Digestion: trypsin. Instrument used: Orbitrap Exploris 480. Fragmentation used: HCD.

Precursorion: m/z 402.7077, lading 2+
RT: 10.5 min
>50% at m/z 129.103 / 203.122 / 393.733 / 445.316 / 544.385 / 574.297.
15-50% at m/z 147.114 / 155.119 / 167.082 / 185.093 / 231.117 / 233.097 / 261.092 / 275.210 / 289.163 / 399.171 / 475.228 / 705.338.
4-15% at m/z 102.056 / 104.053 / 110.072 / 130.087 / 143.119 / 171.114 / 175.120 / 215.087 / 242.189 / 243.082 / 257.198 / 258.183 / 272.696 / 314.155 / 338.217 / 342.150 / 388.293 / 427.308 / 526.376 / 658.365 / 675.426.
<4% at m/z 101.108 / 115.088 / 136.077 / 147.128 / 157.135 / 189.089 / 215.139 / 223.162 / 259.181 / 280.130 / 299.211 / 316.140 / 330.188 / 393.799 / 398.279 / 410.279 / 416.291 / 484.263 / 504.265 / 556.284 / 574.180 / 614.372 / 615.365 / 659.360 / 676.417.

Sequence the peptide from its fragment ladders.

With a charge of 2+, the precursor at m/z 402.7077 amounts to 803.401 Da as a neutral molecule.

y-ion ladder, read starting at the C-terminus, from H2O plus a proton (19.018):
y1 175.120: +156.102 = R
y 289.163: +114.043 = maybe N, or G + G
y 475.228: +186.065 = maybe W, or A + D, or E + G; order not shown
y 574.297: +99.069 = V
y 705.338: +131.041 = M
From the final y ion to the whole peptide (MH+): 99.07 = V

Stepping through the b ions from the N-terminus, beginning from a proton (1.007):
b2 231.117: +230.110 = maybe E + T, or M + V; order not shown
b3 330.188: +99.071 = V

From these steps alone: VMV(186.065 Da)(114.043 Da)R.

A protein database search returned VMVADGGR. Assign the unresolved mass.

186.065 = AD (calculated 186.064)
114.043 = GG (calculated 114.043)
The peptide's calculated mass is 803.396 Da.

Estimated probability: 0.98
Labelled peaks: imm. M at 104.05; y1+ at 175.12; a2+ at 203.12; b2+ at 231.12; y3+ at 289.16; b3+ at 330.19; y5+ at 475.23; y6-H2O+ at 556.28; y6+ at 574.30; y7+ at 705.34
Looks chimeric with: EMVGIKK/2 at m/z 402.74, with y1+ at 147.11; b2+ at 261.09; y2+ at 275.21; y3+ at 388.29; y4+ at 445.32; y5+ at 544.39; b6+ at 658.37; y6+ at 675.43